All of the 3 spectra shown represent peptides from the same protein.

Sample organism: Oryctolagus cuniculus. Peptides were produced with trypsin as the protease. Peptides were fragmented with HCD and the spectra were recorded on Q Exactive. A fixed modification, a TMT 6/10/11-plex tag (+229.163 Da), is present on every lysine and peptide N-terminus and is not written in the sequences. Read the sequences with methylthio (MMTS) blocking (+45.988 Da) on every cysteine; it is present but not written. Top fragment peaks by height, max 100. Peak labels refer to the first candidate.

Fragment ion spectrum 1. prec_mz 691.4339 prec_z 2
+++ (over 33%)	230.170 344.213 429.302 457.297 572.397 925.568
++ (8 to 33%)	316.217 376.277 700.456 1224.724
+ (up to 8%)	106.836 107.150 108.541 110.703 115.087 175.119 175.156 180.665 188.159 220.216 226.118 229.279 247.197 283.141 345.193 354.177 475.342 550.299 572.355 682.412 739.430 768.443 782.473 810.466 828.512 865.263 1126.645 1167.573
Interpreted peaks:
m/z 376.277: y1 +K
m/z 475.342: y2 +V
m/z 572.397: y3 +P
m/z 700.456: y5 +GA
m/z 828.512: y6 +Q
m/z 925.568: y7 +P
m/z 344.213: b1 +N
m/z 457.297: b2 +I
m/z 682.412: b4 +PQ
m/z 739.430: b5 +G
m/z 810.466: b6 +A
m/z 316.217: a1
m/z 429.302: a2
m/z 782.473: a6
m/z 226.118: internal PQ
m/z 283.141: internal PQG
m/z 354.177: internal PQGA
m/z 550.299: internal PQGAPV
m/z 230.170: tag ion
Shortlist:
#1 NIPQGAPVK 0.99

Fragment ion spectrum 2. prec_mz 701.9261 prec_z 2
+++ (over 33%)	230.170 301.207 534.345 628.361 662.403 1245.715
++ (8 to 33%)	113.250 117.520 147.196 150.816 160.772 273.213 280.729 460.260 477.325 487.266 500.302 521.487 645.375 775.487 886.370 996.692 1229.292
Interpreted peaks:
m/z 477.325: y2 +TK
m/z 534.345: y3 +G
m/z 662.403: y4 +Q
m/z 775.487: y5 +I
m/z 301.207: b1 +A
m/z 500.302: b4 +AGA
m/z 628.361: b5 +Q
m/z 645.375: y4-NH3
m/z 273.213: a1
m/z 230.170: tag ion
Shortlist:
#1 AAGAQIQGTK 0.99

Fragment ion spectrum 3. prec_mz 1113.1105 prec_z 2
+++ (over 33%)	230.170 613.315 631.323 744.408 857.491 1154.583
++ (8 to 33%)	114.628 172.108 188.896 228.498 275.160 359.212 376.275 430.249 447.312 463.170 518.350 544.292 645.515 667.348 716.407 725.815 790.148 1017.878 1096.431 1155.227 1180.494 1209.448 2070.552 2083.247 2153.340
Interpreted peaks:
m/z 376.275: y1 +K
m/z 447.312: y2 +A
m/z 518.350: y3 +A
m/z 667.348: y4 +C
m/z 1154.583: y9
m/z 359.212: b1 +E
m/z 430.249: b2 +A
m/z 544.292: b3 +N
m/z 631.323: b4 +S
m/z 744.408: b5 +I
m/z 857.491: b6 +I
m/z 613.315: b4-H2O
m/z 230.170: tag ion
Shortlist:
#1 EANSIIITPGYGLCAAK 0.99

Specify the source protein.
NAD(P) transhydrogenase, mitochondrial (NNT, A0A5F9CG18).

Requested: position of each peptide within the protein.
AAGAQIQGTK (108-117), NIPQGAPVK (443-451), EANSIIITPGYGLCAAK (923-939).

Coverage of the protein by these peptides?
36 of 1098 residues, which is 3%.